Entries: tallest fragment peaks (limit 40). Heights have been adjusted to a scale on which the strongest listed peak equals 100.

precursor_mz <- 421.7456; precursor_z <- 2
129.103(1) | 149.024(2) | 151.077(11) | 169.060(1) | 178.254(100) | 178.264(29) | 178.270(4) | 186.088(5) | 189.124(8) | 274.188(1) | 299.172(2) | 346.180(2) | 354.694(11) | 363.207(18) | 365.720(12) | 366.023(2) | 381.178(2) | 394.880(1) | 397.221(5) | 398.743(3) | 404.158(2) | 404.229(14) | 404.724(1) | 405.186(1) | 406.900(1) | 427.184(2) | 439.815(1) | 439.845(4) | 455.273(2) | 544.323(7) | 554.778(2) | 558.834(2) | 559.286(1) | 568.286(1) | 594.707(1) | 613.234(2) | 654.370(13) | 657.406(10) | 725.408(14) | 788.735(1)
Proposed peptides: {"GQIRAQAV": 0.99}
Mods: none; Formula: C35H63N13O11; Mass error: -0.4 ppm; Explained intensity: 30%; Bonds covered: 5 of 7
Peak labels:
169.060 → b2-NH3
186.088 → b2
189.124 → y2
299.172 → b3
354.694 → b7-NH3^2
363.207 → b7^2
455.273 → b4
544.323 → y5
654.370 → b6
657.406 → y6
725.408 → b7

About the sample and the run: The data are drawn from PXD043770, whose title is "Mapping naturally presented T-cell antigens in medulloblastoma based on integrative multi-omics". The origin of the sample is Homo sapiens. Sample conditions: material: brain tumor tissue; clinical group: medulloblastoma; extract: HLA class I immunoprecipitation (W6/32). Enzyme: none (no digestion step). MS2 spectra: CID, acquired on Orbitrap Fusion Lumos.